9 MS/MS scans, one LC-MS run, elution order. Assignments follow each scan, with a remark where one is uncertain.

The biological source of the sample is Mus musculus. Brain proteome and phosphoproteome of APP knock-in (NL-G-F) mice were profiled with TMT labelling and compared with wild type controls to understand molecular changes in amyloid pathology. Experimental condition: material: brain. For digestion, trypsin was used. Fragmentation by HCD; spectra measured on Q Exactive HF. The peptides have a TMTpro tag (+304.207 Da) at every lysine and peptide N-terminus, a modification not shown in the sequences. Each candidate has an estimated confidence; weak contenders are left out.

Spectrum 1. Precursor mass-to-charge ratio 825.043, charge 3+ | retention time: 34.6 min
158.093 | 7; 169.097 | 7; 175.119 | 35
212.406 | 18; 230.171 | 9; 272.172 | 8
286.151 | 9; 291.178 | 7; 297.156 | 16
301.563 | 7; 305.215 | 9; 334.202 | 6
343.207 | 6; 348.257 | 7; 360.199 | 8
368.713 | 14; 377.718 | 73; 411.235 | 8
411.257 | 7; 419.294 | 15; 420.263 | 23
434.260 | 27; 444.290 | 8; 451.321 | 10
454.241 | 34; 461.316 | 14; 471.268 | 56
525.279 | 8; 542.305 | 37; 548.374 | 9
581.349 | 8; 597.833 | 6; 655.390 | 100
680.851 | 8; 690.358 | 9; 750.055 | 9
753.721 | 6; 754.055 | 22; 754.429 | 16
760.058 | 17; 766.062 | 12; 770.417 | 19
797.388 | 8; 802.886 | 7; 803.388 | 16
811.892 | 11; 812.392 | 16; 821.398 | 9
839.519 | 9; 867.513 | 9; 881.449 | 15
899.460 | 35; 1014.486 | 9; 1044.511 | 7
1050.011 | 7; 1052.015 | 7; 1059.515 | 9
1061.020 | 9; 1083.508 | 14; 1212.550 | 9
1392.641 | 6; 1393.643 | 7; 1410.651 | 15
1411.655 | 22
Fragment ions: 175.119 [y1], 471.268 [y4], 542.305 [y5], 655.390 [y6], 770.417 [y7], 899.460 [y8], 1014.486 [y9], 461.316 [b1], 343.207 [b3 2+], 158.093 [y1-NH3], 286.151 [y2-NH3], 454.241 [y4-NH3], 525.279 [y5-NH3], 881.449 [y8-H2O], 1083.508 [y10-H3PO4], 1212.550 [y11-H3PO4], 1410.651 [y13-H3PO4], 581.349 [b2-NH3], 291.178 [b2-NH3 2+], 334.202 [b3-H2O 2+], 754.429 [b4-H3PO4], 377.718 [b4-H3PO4 2+], 867.513 [b5-H3PO4], 434.260 [b5-H3PO4 2+], 597.833 [b8-H3PO4 2+], 169.097 [int(AP)], 297.156 [int(PAQ)], 305.215 [intact tag], 1411.655 [y13-H3PO4 M+1]
ID: RHSS[Phospho]LPTES[Phospho]DEDIAPAQR
Probability correct: 80%
Alternative assignments: RHS[Phospho]SLPTES[Phospho]DEDIAPAQR 15%
Positional isomers that this scan does not fully resolve.

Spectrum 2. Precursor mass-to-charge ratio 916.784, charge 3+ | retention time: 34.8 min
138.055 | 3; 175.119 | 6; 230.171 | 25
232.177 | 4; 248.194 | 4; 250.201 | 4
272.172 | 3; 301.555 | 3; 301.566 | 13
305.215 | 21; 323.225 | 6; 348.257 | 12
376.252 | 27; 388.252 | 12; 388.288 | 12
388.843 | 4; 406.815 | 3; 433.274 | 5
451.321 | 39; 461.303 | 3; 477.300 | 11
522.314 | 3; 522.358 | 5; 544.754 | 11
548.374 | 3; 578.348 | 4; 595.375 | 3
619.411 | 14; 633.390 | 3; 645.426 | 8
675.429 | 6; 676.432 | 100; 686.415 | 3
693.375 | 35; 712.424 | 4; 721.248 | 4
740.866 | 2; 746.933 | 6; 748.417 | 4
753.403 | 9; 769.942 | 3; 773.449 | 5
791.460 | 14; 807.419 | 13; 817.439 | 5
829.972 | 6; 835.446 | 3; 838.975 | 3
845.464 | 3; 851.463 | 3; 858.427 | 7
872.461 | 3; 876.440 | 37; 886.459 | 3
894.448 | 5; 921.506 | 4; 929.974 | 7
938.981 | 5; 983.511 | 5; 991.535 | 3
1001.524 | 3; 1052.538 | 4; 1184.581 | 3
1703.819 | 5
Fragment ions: 451.321 [y1], 522.358 [y2], 619.411 [y3], 676.432 [y4], 791.460 [y5], 991.535 [y7], 712.424 [y8 2+], 376.252 [b1], 477.300 [b2], 578.348 [b3], 693.375 [b4], 807.419 [b5], 773.449 [y5-H2O], 746.933 [y9-H3PO4 2+], 838.975 [y11-H3PO4 2+], 876.440 [b6-H3PO4], 348.257 [a1], 633.390 [int(KAE)], 748.417 [int(KAED)], 305.215 [intact tag]
ID: ATTDNS[Phospho]PSS[Phospho]KAEDGPAK
Probability correct: 65%
Alternative assignments: ATTDNSPS[Phospho]S[Phospho]KAEDGPAK 25%; ATTDNS[Phospho]PS[Phospho]SKAEDGPAK 5%
Positional isomers that this scan does not fully resolve.

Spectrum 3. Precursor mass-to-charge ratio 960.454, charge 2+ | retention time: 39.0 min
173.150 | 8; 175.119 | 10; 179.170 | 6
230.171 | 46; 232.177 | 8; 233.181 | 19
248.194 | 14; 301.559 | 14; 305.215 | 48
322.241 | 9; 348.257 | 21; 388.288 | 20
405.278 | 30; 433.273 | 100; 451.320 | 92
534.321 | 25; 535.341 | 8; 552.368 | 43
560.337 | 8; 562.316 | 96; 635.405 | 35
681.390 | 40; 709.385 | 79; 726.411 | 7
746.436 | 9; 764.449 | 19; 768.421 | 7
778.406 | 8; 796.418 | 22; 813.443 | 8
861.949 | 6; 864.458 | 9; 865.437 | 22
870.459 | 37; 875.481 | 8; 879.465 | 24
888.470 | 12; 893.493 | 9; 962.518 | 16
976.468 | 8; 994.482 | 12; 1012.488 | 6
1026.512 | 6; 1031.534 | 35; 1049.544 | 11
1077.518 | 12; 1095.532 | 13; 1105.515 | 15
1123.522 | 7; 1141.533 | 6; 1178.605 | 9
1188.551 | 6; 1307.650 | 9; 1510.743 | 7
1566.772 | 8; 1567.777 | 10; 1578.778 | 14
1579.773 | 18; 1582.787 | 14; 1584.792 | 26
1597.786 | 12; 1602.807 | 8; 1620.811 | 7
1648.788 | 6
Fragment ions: 451.320 [y1], 433.273 [b1], 562.316 [b2], 709.385 [b3], 796.418 [b4], 1012.488 [b6], 1141.533 [b7], 1026.512 [y6-H3PO4], 778.406 [b4-H2O], 865.437 [b5-H2O], 994.482 [b6-H2O], 1123.522 [b7-H2O], 405.278 [a1], 534.321 [a2], 681.390 [a3], 768.421 [a4], 305.215 [intact tag]
ID: QEFSSEEM[Oxidation]T[Phospho]K
Probability correct: 70%
Alternative assignments: QEFSS[Phospho]EEM[Oxidation]TK 25%
Positional isomers that this scan does not fully resolve.

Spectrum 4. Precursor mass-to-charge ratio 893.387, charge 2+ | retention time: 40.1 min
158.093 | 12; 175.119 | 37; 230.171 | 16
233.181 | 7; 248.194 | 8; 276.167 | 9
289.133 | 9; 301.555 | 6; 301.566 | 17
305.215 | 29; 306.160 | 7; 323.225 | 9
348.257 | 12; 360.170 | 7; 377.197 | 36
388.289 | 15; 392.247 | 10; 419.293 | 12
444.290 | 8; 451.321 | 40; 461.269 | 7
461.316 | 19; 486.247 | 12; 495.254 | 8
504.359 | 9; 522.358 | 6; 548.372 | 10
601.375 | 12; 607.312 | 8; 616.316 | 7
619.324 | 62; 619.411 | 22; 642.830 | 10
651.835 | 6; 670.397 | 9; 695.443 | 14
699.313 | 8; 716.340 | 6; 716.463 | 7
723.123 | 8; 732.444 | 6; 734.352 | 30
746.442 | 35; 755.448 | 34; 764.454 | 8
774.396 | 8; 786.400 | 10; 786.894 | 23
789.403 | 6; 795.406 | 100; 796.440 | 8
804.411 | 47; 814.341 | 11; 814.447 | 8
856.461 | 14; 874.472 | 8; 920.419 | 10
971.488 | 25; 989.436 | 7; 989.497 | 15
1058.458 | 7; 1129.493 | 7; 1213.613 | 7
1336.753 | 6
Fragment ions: 175.119 [y1], 306.160 [y2], 377.197 [y3], 619.324 [y5], 734.352 [y6], 920.419 [y8], 461.316 [b1], 158.093 [y1-NH3], 289.133 [y2-NH3], 360.170 [y3-NH3], 716.340 [y6-H2O], 989.436 [y9-H3PO4], 601.375 [b3-H3PO4], 504.359 [a2], 305.215 [intact tag]
ID: RAS[Phospho]S[Phospho]ADDIEAMR
Probability correct: 99%
Molecular formula: C59[13C]7H115N19[15N]2O30P2S | Order not fixed by the main ion series: A2-S4, A5-D6, I8-E9

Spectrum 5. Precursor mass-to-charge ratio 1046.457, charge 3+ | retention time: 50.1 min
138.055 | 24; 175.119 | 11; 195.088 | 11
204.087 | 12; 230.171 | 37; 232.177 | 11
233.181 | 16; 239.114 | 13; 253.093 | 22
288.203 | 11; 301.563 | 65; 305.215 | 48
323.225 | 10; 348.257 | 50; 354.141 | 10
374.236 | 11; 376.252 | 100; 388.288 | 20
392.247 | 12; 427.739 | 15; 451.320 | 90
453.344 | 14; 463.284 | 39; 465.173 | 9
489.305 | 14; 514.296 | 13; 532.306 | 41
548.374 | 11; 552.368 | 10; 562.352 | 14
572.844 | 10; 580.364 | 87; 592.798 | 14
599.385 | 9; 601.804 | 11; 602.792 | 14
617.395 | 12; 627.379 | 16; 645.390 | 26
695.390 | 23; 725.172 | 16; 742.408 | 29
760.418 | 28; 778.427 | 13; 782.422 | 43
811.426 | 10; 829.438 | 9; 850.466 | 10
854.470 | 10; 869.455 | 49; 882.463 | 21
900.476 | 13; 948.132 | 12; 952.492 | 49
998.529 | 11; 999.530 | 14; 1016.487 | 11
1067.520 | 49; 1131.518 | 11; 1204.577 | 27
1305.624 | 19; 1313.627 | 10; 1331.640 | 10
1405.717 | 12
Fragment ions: 451.320 [y1], 580.364 [y2], 695.390 [y3], 782.422 [y4], 869.455 [y5], 1016.487 [y6], 1131.518 [y7], 376.252 [b1], 463.284 [b2], 778.427 [b5], 562.352 [y2-H2O], 952.492 [y6-CH4SO], 1067.520 [y7-CH4SO], 1204.577 [y8-CH4SO], 1305.624 [y9-CH4SO], 532.306 [b3-H2O], 645.390 [b4-H2O], 760.418 [b5-H2O], 348.257 [a1], 239.114 [int(TH)], 253.093 [int(HD)], 354.141 [int(THD)], 305.215 [intact tag]
ID: ASSIDS[Phospho]AS[Phospho]NTELQTHDM[Oxidation]SSDEK
Probability correct: 25%
Alternative assignments: ASSIDS[Phospho]ASNTELQT[Phospho]HDM[Oxidation]SSDEK 20%; ASS[Phospho]IDS[Phospho]ASNTELQTHDM[Oxidation]SSDEK 15%; ASSIDS[Phospho]ASNT[Phospho]ELQTHDM[Oxidation]SSDEK 10%
Positional isomers that this scan does not fully resolve.

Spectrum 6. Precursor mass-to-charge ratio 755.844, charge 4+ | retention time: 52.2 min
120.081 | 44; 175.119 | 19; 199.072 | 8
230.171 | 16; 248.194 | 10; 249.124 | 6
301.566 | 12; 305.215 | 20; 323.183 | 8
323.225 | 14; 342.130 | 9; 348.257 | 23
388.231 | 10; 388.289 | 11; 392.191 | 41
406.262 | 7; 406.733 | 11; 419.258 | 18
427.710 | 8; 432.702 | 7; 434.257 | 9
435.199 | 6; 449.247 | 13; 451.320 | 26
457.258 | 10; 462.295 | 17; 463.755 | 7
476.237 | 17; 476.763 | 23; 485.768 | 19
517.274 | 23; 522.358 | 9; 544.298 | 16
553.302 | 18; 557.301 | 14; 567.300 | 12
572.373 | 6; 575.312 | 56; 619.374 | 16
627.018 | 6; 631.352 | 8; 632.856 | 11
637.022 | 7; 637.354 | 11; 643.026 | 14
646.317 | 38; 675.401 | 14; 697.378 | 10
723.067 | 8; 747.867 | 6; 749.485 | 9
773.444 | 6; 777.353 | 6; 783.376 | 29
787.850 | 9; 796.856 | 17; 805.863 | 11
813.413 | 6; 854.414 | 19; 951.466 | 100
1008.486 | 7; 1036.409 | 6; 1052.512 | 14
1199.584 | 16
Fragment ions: 175.119 [y1], 388.231 [y3], 517.274 [y4], 646.317 [y5], 783.376 [y6], 392.191 [y6 2+], 854.414 [y7], 427.710 [y7 2+], 951.466 [y8], 476.237 [y8 2+], 1052.512 [y9], 1199.584 [y10], 419.258 [b1], 575.312 [b3-H3PO4], 805.863 [b12-H3PO4 2+], 249.124 [int(FT)], 435.199 [int(PAHE)], 120.081 [imm F], 305.215 [intact tag]
ID: NSS[Phospho]PRS[Phospho]PTNSSEIFTPAHEENVR
Probability correct: 30%
Alternative assignments: NSS[Phospho]PRSPTNSS[Phospho]EIFTPAHEENVR 25%; NSS[Phospho]PRSPTNS[Phospho]SEIFTPAHEENVR 20%; NS[Phospho]SPRS[Phospho]PTNSSEIFTPAHEENVR 5%
Positional isomers that this scan does not fully resolve.

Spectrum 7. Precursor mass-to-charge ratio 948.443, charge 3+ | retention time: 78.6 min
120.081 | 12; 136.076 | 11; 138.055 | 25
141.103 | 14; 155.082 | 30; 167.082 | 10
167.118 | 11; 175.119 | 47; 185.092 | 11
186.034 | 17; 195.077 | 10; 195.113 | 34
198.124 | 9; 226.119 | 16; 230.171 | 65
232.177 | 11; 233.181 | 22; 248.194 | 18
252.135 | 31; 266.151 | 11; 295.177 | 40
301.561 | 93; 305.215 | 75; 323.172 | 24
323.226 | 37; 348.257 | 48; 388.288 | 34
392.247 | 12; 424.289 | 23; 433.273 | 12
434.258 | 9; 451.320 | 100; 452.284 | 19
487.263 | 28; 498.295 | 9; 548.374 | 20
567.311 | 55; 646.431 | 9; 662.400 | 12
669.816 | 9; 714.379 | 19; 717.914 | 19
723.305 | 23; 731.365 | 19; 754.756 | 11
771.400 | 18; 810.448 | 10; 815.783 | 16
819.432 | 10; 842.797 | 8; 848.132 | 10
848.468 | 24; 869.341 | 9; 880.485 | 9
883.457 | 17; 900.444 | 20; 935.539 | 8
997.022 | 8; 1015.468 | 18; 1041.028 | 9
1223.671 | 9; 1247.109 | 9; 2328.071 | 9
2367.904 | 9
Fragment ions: 451.320 [y1], 452.284 [b1], 567.311 [b2], 714.379 [b3], 771.400 [b4], 900.444 [b5], 1015.468 [b6], 717.914 [y7-H3PO4 2+], 424.289 [a1], 120.081 [imm F], 305.215 [intact tag]
ID: FDFGEDS[Phospho]EHS[Phospho]EESKK
Probability correct: 60%
Alternative assignments: FDFGEDS[Phospho]EHSEES[Phospho]KK 35%
Positional isomers that this scan does not fully resolve.

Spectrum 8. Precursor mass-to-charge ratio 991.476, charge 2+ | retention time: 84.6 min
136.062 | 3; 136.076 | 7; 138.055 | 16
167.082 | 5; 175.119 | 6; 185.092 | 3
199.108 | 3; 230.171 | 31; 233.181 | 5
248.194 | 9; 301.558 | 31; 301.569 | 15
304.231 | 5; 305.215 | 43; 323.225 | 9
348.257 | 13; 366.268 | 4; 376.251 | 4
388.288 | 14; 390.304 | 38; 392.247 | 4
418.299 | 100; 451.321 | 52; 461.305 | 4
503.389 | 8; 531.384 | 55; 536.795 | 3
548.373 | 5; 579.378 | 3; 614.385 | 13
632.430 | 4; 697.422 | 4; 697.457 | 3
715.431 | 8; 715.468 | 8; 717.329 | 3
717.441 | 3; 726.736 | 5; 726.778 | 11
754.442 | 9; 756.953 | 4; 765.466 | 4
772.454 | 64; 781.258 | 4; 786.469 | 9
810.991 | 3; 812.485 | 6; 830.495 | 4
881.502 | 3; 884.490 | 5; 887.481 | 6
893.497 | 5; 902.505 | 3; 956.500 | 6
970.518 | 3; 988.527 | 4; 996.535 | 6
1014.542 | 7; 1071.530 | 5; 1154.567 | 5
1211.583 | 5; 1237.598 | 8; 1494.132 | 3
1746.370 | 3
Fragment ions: 451.321 [y1], 614.385 [y2], 715.431 [y3], 772.454 [y4], 887.481 [y5], 418.299 [b1], 531.384 [b2], 632.430 [b3], 697.422 [y3-H2O], 754.442 [y4-H2O], 956.500 [y6-H3PO4], 1071.530 [y7-H3PO4], 715.468 [b4-H3PO4], 830.495 [b5-H3PO4], 390.304 [a1], 503.389 [a2], 136.076 [imm Y], 305.215 [intact tag]
ID: LITT[Phospho]DS[Phospho]DGTYK
Probability correct: 98%
Molecular formula: C68[13C]14H136N14[15N]4O33P2 | Order not fixed by the main ion series: T4-S6

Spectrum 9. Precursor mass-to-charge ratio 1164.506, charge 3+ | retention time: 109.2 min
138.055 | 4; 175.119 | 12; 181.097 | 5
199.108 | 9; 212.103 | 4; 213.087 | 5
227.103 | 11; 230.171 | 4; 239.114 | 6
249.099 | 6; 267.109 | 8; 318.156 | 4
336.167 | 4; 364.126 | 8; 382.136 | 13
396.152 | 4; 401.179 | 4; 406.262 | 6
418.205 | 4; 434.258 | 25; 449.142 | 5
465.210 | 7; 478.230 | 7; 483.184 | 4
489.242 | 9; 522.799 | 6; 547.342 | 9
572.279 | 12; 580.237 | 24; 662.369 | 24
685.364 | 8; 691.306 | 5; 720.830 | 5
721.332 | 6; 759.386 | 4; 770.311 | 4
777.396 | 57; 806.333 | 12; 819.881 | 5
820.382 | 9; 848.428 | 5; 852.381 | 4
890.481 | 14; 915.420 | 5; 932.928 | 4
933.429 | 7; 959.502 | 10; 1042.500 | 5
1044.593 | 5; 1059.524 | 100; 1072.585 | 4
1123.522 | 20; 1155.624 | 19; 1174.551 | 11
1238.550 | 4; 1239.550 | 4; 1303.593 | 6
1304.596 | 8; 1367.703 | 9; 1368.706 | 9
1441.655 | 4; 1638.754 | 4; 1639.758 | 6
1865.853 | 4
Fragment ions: 175.119 [y1], 418.205 [y3], 489.242 [y4], 1123.522 [y9], 1238.550 [y10], 434.258 [b1], 547.342 [b2], 662.369 [b3], 777.396 [b4], 890.481 [b5], 401.179 [y3-NH3], 572.279 [y5-CH4SO], 685.364 [y6-CH4SO], 848.428 [y7-CH4SO], 1059.524 [y9-CH4SO], 1174.551 [y10-CH4SO], 1303.593 [y11-CH4SO], 1638.754 [y14-CH4SO], 759.386 [b4-H2O], 959.502 [b6-H3PO4], 1072.585 [b7-H3PO4], 406.262 [a1], 318.156 [int(PTH-H2O)], 336.167 [int(PTH)], 364.126 [int(HED-H2O)], 382.136 [int(HED)], 465.210 [int(EPTH)], 483.184 [int(THED)], 580.237 [int(PTHED)], 691.306 [int(PEPTHE)], 1239.550 [y10 M+1], 1304.596 [y11-CH4SO M+1], 1639.758 [y14-CH4SO M+1]
ID: ELDDIS[Phospho]LT[Phospho]PDPEPTHEDPNYLM[Oxidation]ANER
Probability correct: 40%
Alternative assignments: ELDDIS[Phospho]LTPDPEPT[Phospho]HEDPNYLM[Oxidation]ANER 30%; ELDDISLT[Phospho]PDPEPT[Phospho]HEDPNYLM[Oxidation]ANER 15%
Positional isomers that this scan does not fully resolve.